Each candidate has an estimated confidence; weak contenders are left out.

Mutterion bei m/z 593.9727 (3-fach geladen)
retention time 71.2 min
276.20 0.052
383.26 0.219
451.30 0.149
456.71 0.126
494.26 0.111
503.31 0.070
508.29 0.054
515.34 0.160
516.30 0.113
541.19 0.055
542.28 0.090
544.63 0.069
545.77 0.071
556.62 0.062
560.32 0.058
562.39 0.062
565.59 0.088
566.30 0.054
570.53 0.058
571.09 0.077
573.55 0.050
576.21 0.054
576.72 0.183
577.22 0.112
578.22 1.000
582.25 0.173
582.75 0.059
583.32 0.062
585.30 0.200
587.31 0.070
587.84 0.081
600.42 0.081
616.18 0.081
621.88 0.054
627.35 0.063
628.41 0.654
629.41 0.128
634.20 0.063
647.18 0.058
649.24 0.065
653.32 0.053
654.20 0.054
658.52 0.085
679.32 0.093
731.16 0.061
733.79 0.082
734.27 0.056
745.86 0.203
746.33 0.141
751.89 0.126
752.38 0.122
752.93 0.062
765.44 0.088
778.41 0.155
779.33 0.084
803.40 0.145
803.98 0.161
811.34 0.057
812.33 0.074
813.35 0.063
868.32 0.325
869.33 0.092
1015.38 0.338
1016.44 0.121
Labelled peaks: y4 (582.25), y6 +ND (811.34), y7 +G (868.32), y8 +F (1015.38), y8^2+ (508.29), y9^2+ +H (576.72), b2 +(+304.21)-PL (515.34), b3 +I (628.41), b4 +H (765.44), b4^2+ (383.26), b5^2+ +F (456.71), b7^2+ +GN (542.28), b10^2+ +DYE (745.86), b11^2+ +D (803.40), y5-H2O (679.32), a3 (600.42), b3 13C (629.41), y7 13C (869.33), y8 13C (1016.44)
Candidate: (+304.21)-PLIHFGNDYEDR
Reliability: high
PTMs: a TMTpro tag on the N-terminus; Chemical formula: C74[13C]7H119N19[15N]2O24; Calculated monoisotopic mass: 1778.8912 Da; Precursor mass error: +2.8 ppm; Explained intensity: 42%; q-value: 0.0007; Observed mass: 1778.896 Da

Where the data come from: The sample analysed here came from Macaca mulatta. Seminal fluid proteins digested on S-Trap micro with trypsin, labelled with TMTpro 18-plex in two plexes with pooled references; 2D reversed-phase fractionation (20 fractions), 140-min LC, Orbitrap Fusion SPS-MS3. The sample: run type: fraction series; material: seminal fluid; mixed conditions: pre-THC, moderate THC, heavy THC and post-discontinuation samples plus pooled reference. Protein digestion was performed with trypsin. Instrument of acquisition: Orbitrap Fusion. Fragments were measured at unit resolution, so match them within 0.5 m/z.